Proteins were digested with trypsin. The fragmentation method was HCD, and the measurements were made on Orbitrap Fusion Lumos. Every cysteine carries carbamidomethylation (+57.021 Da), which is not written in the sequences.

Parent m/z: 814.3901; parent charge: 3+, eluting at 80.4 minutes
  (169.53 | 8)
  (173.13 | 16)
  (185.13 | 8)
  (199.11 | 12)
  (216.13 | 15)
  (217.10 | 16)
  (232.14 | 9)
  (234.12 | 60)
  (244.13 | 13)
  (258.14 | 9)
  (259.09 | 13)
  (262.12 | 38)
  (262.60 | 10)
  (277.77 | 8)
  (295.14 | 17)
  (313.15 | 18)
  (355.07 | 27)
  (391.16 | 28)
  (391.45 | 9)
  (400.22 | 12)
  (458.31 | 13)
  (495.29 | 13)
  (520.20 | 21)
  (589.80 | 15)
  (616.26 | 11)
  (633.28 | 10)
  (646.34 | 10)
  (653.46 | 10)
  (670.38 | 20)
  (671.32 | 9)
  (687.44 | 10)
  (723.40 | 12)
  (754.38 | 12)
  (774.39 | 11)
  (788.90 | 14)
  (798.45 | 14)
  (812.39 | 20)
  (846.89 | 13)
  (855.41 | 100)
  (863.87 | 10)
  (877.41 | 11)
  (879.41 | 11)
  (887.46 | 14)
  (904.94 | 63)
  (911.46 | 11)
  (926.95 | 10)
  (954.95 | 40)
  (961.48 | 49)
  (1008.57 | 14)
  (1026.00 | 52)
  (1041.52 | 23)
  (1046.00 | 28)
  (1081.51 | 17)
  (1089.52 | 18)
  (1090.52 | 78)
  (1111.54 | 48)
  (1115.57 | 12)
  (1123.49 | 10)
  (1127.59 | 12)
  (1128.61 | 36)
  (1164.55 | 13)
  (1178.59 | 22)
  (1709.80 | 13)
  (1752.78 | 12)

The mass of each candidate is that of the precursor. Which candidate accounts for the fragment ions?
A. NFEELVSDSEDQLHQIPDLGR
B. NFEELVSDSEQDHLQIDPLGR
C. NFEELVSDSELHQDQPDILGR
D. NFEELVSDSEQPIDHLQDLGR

C = NFEELVSDSELHQDQPDILGR. Matched b and y ion counts: 15 for A, 15 for B, 19 for C and 13 for D.

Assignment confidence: almost certain
Peaks accounted for: 232.14: y(2), 234.12: a(2), 259.09: int EE, 262.12: b(2), 391.16: b(3), 458.31: y(4), 520.20: b(4), 589.80: y(10)++, 616.26: b(5)-NH3, 633.28: b(5), 646.34: y(11)++, 670.38: y(6), 754.38: y(13)++, 798.45: y(7), 846.89: y(15)-NH3++, 855.41: y(15)++, 904.94: y(16)++, 961.48: y(17)++, 1026.00: y(18)++, 1041.52: y(9), 1090.52: y(19)++, 1178.59: y(10), 1709.80: y(15)